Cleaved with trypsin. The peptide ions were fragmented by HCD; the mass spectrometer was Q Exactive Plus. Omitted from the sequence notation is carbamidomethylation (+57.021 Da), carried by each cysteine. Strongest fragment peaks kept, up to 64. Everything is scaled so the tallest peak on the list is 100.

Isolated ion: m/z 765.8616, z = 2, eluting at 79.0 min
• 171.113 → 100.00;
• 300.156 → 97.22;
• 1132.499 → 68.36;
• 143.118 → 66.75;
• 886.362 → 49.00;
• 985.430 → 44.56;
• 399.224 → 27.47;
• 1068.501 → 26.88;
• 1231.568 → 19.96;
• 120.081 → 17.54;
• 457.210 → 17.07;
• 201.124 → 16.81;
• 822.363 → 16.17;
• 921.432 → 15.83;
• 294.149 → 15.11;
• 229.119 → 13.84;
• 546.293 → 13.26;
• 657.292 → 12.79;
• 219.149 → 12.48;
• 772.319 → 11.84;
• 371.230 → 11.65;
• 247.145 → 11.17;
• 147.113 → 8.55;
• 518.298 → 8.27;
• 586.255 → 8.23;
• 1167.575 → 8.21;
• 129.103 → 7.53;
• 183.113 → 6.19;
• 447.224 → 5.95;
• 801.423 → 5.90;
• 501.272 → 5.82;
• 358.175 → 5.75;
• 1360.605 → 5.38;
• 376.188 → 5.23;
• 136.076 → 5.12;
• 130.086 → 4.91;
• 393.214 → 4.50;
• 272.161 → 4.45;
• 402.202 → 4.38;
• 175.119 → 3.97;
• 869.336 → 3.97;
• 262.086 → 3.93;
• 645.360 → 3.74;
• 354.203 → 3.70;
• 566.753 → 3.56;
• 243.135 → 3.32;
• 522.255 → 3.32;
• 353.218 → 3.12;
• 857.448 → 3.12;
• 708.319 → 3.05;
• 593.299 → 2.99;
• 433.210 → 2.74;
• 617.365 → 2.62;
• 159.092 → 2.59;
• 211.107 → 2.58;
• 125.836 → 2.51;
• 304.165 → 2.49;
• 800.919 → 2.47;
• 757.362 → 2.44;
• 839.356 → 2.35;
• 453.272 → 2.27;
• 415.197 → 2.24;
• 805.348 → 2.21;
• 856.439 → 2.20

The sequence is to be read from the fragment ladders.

From precursor m/z 765.8616 and charge 2+, the neutral mass comes to 1529.709 Da.

We read the y series from the C-terminus, starting from water plus a proton (19.018):
y1 147.113: +128.095 = K
y2 294.149: +147.036 = M(+15.99)
y3 457.210: +163.061 = Y
y4 586.255: +129.045 = E
y5 657.292: +71.037 = A
y6 772.319: +115.027 = D
y7 886.362: +114.043 = N
y8 985.430: +99.068 = V
y9 1132.499: +147.069 = F
y10 1231.568: +99.069 = V
y11 1360.605: +129.037 = E
Last y ion to MH+: 170.11 = a gap that could be A + V, or G + L/I

b-ion ladder, read starting at the N-terminus, from a single proton (1.007):
b2 171.113: +170.106 = a gap that could be A + V, or G + L/I
b3 300.156: +129.043 = E
b4 399.224: +99.068 = V
b5 546.293: +147.069 = F
b6 645.360: +99.067 = V

Partial sequence: [170.106]EVFVNDAEYM(+15.99)K.

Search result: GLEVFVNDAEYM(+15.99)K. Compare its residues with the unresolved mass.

- GL: calculated 170.106, observed 170.106
Whole peptide: calculated 1529.707 Da, measured 1529.709.

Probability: 99%
Labelled peaks: 120.081 -> immonium F, 129.103 -> y1-H2O, 130.086 -> y1-NH3, 136.076 -> immonium Y, 143.118 -> a2, 147.113 -> y1, 171.113 -> b2, 201.124 -> internal EV-CO, 211.107 -> internal EV-H2O, 219.149 -> internal VF-CO, 229.119 -> internal EV, 243.135 -> internal LE, 247.145 -> internal VF, 272.161 -> a3, 294.149 -> y2, 300.156 -> b3, 358.175 -> internal EVF-H2O, 371.230 -> a4, 376.188 -> internal EVF, 393.214 -> y3-CH4SO, 399.224 -> b4, 457.210 -> y3, 518.298 -> a5, 522.255 -> y4-CH4SO, 546.293 -> b5, 566.753 -> y9^2+, 586.255 -> y4, 617.365 -> a6, 645.360 -> b6, 657.292 -> y5, 708.319 -> y6-CH4SO, 772.319 -> y6, 822.363 -> y7-CH4SO, 869.336 -> y7-NH3, 886.362 -> y7, 921.432 -> y8-CH4SO, 985.430 -> y8, 1068.501 -> y9-CH4SO, 1132.499 -> y9, 1167.575 -> y10-CH4SO, 1231.568 -> y10, 1360.605 -> y11